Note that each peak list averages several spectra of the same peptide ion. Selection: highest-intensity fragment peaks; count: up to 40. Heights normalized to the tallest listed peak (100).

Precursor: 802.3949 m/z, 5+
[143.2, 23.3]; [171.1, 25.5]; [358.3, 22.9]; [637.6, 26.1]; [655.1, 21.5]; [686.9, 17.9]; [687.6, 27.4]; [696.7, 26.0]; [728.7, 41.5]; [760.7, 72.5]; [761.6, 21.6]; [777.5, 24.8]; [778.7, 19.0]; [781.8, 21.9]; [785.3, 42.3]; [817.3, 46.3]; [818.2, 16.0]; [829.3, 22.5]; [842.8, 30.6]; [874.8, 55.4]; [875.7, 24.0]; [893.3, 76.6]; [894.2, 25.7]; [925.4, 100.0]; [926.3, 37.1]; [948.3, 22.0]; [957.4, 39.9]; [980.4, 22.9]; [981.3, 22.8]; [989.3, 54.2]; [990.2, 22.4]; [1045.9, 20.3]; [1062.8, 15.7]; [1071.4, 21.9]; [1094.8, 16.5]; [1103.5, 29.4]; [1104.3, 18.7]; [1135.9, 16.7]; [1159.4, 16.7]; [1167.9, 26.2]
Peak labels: y10²⁺ = 637.6 | y11²⁺ +V = 686.9 | y12²⁺ +F = 760.7 | y13²⁺ +I = 817.3 | y15²⁺ +TD = 925.4 | y16²⁺ +Q = 989.3 | y18²⁺ +DL = 1103.5 | y19²⁺ +E = 1167.9 | b2 +VA = 171.1 | b7 = 777.5 | b14²⁺ = 781.8 | a2 = 143.2 | y14²⁺ or b8 = 874.8 | y17²⁺ or y26³⁺ = 1045.9
Candidates: {"VAMATFRPEGWEGEIEDLQTDIFVMNVERPPM[Oxidation]RK": 0.50, "VAMATFRPEGWEGEIEDLQTDIFVM[Oxidation]NVERPPMRK": 0.40}
These differ only in where the modification sits.

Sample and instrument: Sample from Zea mays. Fragmentation = HCD. Fragments were measured at unit resolution, so match them within 0.5 m/z.